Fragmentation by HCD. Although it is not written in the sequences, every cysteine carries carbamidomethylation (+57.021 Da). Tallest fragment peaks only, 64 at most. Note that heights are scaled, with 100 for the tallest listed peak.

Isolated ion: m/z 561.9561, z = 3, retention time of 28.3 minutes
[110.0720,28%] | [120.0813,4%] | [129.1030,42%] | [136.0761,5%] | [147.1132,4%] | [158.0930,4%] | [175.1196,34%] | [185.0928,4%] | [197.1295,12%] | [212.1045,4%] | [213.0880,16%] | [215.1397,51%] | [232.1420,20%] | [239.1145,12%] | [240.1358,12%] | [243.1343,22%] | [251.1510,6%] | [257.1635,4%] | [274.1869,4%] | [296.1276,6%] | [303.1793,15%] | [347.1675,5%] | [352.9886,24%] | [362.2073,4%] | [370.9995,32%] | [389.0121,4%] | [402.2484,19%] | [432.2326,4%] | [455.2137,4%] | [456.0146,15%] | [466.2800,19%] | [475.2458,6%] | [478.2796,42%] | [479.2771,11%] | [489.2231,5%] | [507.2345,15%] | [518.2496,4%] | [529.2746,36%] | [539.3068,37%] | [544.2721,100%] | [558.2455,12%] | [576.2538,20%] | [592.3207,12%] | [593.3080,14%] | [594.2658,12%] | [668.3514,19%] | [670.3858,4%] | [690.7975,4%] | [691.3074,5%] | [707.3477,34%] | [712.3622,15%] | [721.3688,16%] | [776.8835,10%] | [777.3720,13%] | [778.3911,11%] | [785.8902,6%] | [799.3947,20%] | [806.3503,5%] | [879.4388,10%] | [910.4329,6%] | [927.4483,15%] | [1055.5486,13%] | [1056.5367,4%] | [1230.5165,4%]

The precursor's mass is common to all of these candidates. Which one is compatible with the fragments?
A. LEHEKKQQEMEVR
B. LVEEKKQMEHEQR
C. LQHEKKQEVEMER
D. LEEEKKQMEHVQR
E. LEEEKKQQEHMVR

D; LEEEKKQMEHVQR.

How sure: near certain, 99%
Fragment ions: 110.0720: H immonium; 158.0930: y1-17; 175.1196: y1; 215.1397: a2; 243.1343: b2; 303.1793: y2; 402.2484: y3; 539.3068: y4; 592.3207: y9^2+; 668.3514: y5; 712.3622: y11-18^2+; 721.3688: y11^2+; 776.8835: y12-18^2+; 777.3720: y12-17^2+; 785.8902: y12^2+; 799.3947: y6; 910.4329: y7-17; 927.4483: y7; 1055.5486: y8